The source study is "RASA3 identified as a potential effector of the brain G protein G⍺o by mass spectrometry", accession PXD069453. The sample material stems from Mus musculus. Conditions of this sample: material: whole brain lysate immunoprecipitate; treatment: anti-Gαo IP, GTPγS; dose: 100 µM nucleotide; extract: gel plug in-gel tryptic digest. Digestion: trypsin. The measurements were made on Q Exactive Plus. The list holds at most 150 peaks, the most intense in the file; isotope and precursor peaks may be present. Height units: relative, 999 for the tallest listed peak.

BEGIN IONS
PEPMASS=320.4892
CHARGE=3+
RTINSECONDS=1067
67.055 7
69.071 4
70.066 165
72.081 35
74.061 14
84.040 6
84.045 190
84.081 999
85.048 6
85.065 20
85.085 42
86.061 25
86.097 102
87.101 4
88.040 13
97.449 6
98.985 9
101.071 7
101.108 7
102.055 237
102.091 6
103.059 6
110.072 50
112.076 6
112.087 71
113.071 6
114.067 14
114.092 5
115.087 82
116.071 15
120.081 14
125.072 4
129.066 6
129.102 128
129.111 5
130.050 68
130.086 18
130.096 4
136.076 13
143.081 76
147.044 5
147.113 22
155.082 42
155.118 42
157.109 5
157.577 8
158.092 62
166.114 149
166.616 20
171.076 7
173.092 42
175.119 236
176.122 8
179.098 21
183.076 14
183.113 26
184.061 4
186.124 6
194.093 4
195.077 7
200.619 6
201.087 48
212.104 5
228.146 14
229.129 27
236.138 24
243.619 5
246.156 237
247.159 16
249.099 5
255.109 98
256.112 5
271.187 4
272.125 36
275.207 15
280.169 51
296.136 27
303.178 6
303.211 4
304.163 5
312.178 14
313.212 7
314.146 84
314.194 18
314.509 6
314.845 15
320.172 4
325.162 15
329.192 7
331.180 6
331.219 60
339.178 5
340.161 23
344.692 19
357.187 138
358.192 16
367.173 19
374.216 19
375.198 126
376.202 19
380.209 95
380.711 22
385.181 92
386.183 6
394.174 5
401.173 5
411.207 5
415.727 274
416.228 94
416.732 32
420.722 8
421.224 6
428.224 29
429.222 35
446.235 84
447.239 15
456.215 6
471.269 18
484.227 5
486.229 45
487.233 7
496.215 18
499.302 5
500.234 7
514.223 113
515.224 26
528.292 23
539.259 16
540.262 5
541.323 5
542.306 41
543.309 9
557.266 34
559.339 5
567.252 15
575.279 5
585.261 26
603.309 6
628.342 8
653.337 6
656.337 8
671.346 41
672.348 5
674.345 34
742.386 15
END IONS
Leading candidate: (+42.01)-DRAEAEAR
Est. probability: 90%
Next best: none close
PTMs: acetylation on the N-terminus
Elemental formula: C37H62N14O16
Calculated monoisotopic mass: 958.4468 Da
Precursor mass error: -1.1 ppm
Cleavages seen: 6 of 7
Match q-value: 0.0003
Precursor neutral mass: 958.446 Da
What each peak is: 102.055 (imm. E), 246.156 (y2), 175.119 (y1), 84.045 (imm. E-H2O), 357.187 (a3), 375.198 (y3), 514.223 (b4), 385.181 (b3), 314.146 (b2), 446.235 (y4), 112.087 (imm. R-NH3), 130.050 (a1), 158.092 (y1-NH3), 486.229 (a4), 272.125 (internal AEA), 557.266 (y5-H2O), 428.224 (y4-H2O), 229.129 (y2-NH3), 296.136 (b2-H2O), 515.224 (b4 iso1), 585.261 (b5), 179.098 (y3-H2O++), 367.173 (b3-H2O), 376.202 (y3 iso1), 496.215 (b4-H2O), 247.159 (y2 iso1), 358.192 (a3 iso1), 447.239 (y4 iso1), 567.252 (b5-H2O), 228.146 (y2-H2O), 88.040 (imm. D), 176.122 (y1 iso1), 157.577 (b2++), 487.233 (a4 iso1), 386.183 (b3 iso1), 85.048 (imm. E-H2O iso1), 103.059 (imm. E iso1), 157.109 (y1-H2O), 575.279 (y5)